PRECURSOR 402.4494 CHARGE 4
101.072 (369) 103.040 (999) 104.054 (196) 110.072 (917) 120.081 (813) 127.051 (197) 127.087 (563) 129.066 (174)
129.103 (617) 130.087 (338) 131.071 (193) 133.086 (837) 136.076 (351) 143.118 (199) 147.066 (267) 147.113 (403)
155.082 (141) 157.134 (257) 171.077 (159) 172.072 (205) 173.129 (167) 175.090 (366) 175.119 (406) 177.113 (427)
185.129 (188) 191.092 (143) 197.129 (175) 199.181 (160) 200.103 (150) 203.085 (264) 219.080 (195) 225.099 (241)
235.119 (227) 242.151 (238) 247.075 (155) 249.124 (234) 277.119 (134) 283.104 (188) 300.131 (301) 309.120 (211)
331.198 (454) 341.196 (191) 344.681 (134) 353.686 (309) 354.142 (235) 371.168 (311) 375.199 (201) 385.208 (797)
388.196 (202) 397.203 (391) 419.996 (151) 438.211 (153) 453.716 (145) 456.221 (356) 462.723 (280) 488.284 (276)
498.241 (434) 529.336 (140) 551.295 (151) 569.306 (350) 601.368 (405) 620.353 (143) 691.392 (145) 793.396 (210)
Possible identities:
1) GNQAQLAMSHLN[+0.9840]GHK: very strong
Formula: C66H107N23O22S
Theoretical neutral mass: 1605.7682 Da
Mass error: +0.2 ppm
Precursor neutral mass: 1605.768 Da
Peak assignments:
101.072 (369)(immonium Q) 103.040 (999)(none) 104.054 (196)(immonium M) 110.072 (917)(immonium H) 120.081 (813)(none) 127.051 (197)(none) 127.087 (563)(none) 129.066 (174)(none)
129.103 (617)(y1-H2O) 130.087 (338)(y1-NH3) 131.071 (193)(none) 133.086 (837)(none) 136.076 (351)(none) 143.118 (199)(none) 147.066 (267)(none) 147.113 (403)(y1)
155.082 (141)(none) 157.134 (257)(none) 171.077 (159)(none) 172.072 (205)(b2) 173.129 (167)(none) 175.090 (366)(none) 175.119 (406)(none) 177.113 (427)(none)
185.129 (188)(none) 191.092 (143)(none) 197.129 (175)(none) 199.181 (160)(none) 200.103 (150)(none) 203.085 (264)(none) 219.080 (195)(none) 225.099 (241)(none)
235.119 (227)(none) 242.151 (238)(none) 247.075 (155)(none) 249.124 (234)(none) 277.119 (134)(none) 283.104 (188)(b3-NH3) 300.131 (301)(b3) 309.120 (211)(none)
331.198 (454)(none) 341.196 (191)(y3) 344.681 (134)(none) 353.686 (309)(y6++) 354.142 (235)(b4-NH3) 371.168 (311)(b4) 375.199 (201)(none) 385.208 (797)(none)
388.196 (202)(y7-H2O++) 397.203 (391)(y7++) 419.996 (151)(none) 438.211 (153)(y4-H2O) 453.716 (145)(y8-H2O++) 456.221 (356)(y4) 462.723 (280)(y8++) 488.284 (276)(none)
498.241 (434)(y9++) 529.336 (140)(none) 551.295 (151)(none) 569.306 (350)(y5) 601.368 (405)(none) 620.353 (143)(none) 691.392 (145)(none) 793.396 (210)(y7)

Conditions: The sample derives from Homo sapiens. Sample conditions: material: bladder tissue; method: LC-MS/MS, Q Exactive HF. The peptide ions were fragmented by HCD.